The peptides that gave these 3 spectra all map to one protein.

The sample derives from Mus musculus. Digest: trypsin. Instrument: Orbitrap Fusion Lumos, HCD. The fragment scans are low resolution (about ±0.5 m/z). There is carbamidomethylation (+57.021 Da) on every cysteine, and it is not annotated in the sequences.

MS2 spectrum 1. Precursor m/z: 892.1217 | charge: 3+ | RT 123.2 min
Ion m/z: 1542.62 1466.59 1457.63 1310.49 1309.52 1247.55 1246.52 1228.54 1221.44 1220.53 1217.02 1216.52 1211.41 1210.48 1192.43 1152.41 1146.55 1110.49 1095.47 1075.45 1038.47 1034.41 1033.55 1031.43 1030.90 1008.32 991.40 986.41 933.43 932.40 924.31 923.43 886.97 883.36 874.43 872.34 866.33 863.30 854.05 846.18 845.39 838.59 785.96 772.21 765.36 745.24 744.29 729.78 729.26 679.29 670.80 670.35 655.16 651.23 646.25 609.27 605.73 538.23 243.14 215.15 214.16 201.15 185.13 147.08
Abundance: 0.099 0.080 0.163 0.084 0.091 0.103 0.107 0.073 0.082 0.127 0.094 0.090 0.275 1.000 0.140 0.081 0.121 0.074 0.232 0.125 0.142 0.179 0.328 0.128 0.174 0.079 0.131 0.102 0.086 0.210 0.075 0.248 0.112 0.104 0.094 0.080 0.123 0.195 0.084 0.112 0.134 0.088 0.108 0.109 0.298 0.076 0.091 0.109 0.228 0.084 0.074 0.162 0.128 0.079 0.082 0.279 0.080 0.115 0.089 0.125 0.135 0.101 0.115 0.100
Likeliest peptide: ELEELSERLEEAGGVTSTQIELNK - 0.99
Assignments: y1 +K at 147.08; y6 at 744.29; y7 +T at 845.39; y8 +S at 932.40; y9 +T at 1033.55; y12 +GGV at 1246.52; y17++ at 923.43; y19++ +SE at 1030.90; y21++ +EL at 1152.41; y22++ +E at 1217.02; b8 at 986.41; b10 +LE at 1228.54; b11++ +E at 679.29; b14 +AGG at 1542.62; b14++ at 772.21; b16++ +VT at 872.34; b10-H2O at 1210.48; b10-H2O++ at 605.73; b2 or y2-H2O at 243.14; y8 iso1 at 933.43; y9 iso1 at 1034.41; b10-H2O iso1 at 1211.41; y12 iso1 at 1247.55

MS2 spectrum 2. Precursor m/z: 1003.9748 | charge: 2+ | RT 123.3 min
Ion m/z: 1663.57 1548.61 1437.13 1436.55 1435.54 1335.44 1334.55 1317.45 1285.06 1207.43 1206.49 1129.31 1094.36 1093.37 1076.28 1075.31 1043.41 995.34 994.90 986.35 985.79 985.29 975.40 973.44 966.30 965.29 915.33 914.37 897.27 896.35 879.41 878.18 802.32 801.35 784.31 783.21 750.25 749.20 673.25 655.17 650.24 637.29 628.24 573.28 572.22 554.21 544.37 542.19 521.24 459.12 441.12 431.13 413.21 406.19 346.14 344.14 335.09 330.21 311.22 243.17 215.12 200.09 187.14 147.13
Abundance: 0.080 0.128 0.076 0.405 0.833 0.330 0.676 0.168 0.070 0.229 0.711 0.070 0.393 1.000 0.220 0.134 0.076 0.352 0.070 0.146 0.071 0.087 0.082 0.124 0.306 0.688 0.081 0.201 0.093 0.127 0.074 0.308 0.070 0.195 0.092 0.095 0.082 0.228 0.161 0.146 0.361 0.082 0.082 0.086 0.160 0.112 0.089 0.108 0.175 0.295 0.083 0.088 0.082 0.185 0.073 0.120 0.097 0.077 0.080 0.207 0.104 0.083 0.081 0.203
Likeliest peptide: LETDLTQLQSEVEDACR - 0.99
Assignments: y2 +CR at 335.09; y3 +A at 406.19; y4 +D at 521.24; y5 +E at 650.24; y6 +V at 749.20; y7 +E at 878.18; y8 +S at 965.29; y9 +Q at 1093.37; y10 +L at 1206.49; y11 +Q at 1334.55; y12 +T at 1435.54; y13 +L at 1548.61; y14 +D at 1663.57; b2 +LE at 243.17; b3 +T at 344.14; b4 +D at 459.12; b5 +L at 572.22; b6 +T at 673.25; b7 +Q at 801.35; b8 +L at 914.37; b10 +QS at 1129.31; y9-H2O at 1075.31; y9-NH3 at 1076.28; y11-NH3 at 1317.45; b4-H2O at 441.12; b5-H2O at 554.21; b6-H2O at 655.17; b7-H2O at 783.21; b8-H2O at 896.35; a2 at 215.12; a4 at 431.13; precursor-H2O++ at 995.34; y6 iso1 at 750.25; b7 iso1 at 802.32; b8-H2O iso1 at 897.27; b8 iso1 at 915.33; y8 iso1 at 966.30; y9 iso1 at 1094.36; y10 iso1 at 1207.43; y11 iso1 at 1335.44; y12 iso1 at 1436.55

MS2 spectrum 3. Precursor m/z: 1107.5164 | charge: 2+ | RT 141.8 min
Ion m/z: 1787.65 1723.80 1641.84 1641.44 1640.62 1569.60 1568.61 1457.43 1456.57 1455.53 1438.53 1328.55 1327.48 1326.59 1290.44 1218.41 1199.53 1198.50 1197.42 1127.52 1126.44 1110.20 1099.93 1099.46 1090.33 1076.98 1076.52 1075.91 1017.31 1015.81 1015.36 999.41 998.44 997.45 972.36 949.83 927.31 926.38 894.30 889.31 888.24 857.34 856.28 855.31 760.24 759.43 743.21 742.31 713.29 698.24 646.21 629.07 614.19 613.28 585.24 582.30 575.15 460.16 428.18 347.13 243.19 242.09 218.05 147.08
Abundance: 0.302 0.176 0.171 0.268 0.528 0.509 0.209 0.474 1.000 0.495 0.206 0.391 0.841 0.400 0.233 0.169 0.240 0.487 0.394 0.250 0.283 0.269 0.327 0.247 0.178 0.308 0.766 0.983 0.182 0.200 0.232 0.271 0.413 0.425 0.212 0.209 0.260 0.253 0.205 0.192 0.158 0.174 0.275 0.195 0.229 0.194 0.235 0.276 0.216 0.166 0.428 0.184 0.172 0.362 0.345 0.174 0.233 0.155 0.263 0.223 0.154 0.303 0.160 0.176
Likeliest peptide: ADIQM(ox)ALEEAEAALEHEEAK - 0.99
Assignments: y1 +K at 147.08; y2 +A at 218.05; y3 +E at 347.13; y5 +HE at 613.28; y7 +LE at 855.31; y8 +A at 926.38; y9 +A at 997.45; y10 +E at 1126.44; y11 +A at 1197.42; y12 +E at 1326.59; y13 +E at 1455.53; y14 +L at 1568.61; b4 at 428.18; b5 +M(ox) at 575.15; b6 +A at 646.21; b7 +L at 759.43; b8 +E at 888.24; b9 +E at 1017.31; y13-NH3 at 1438.53; b6-NH3 at 629.07; y6 or b7-NH3 at 742.31; precursor-NH3++ at 1099.46; y5 iso1 at 614.19; y10 iso1 at 1127.52

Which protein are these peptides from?
Myosin-3 (Myh3, P13541).